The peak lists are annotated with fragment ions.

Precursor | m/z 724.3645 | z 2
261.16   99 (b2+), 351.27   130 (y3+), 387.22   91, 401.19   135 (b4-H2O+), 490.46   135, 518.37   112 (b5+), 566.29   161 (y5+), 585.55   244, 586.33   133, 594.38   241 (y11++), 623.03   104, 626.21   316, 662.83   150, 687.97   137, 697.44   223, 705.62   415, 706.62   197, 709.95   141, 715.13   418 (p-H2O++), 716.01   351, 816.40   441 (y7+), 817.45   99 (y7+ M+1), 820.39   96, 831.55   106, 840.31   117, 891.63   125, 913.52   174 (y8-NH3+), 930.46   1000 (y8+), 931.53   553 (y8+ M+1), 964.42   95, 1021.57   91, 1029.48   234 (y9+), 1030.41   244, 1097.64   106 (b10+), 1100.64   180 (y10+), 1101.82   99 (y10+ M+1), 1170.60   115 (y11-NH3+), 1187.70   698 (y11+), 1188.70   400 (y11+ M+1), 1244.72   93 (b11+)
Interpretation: FLSAVNSYSQFGK, almost certain
Modified residues: none
Chemical formula: C67H98N16O20
Mass error: +0.1 ppm
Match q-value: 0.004
Precursor neutral mass: 1446.714 Da
Order not shown by the fragments: F1-L2, S7-Y8, S9-Q10, G12-K13

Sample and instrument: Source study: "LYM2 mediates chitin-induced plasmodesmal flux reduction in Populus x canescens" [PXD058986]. Sample origin: Populus tremula x Populus alba. Sample details: strain: INRA 717-1B4; material: leaf; extract: chitin bead affinity pull-down, SDS-PAGE gel slice in-gel tryptic digest. Digest: trypsin. Instrument of acquisition: LTQ Orbitrap Velos. Fragment masses are of low resolution, good to about 0.5 m/z.